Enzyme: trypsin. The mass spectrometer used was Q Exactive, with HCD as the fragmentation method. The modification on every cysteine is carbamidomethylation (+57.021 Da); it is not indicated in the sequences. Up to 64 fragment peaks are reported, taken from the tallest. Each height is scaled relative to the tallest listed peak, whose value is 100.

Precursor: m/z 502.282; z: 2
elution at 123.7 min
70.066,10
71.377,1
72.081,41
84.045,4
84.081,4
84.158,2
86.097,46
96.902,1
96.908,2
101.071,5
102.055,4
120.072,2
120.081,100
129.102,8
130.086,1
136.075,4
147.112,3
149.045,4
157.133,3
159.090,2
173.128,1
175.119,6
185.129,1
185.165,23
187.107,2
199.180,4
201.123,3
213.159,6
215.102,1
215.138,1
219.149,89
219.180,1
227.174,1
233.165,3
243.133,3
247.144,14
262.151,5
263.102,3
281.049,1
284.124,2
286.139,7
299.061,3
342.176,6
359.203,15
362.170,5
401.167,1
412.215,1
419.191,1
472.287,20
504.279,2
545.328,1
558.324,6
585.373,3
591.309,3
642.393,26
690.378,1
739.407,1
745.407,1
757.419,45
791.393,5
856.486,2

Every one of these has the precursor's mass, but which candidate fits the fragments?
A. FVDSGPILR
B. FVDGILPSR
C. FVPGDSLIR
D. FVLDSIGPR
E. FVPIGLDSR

Answer: B

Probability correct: 0.99
Peak annotations:
imm(F): 120.081
a2: 219.149
imm(L/I): 86.097
y7: 757.419
imm(V): 72.081
y6: 642.393
y4: 472.287
y3: 359.203
b2: 247.144
imm(P): 70.066
int. DGI: 286.139
y3-NH3: 342.176
y1: 175.119
b3: 362.170
y2: 262.151
int. IL-CO: 199.180
y5: 585.373
y8: 856.486
int. VD-CO: 187.107
int. VD: 215.102
y7-H2O: 739.407
int. IL: 227.174
b4: 419.191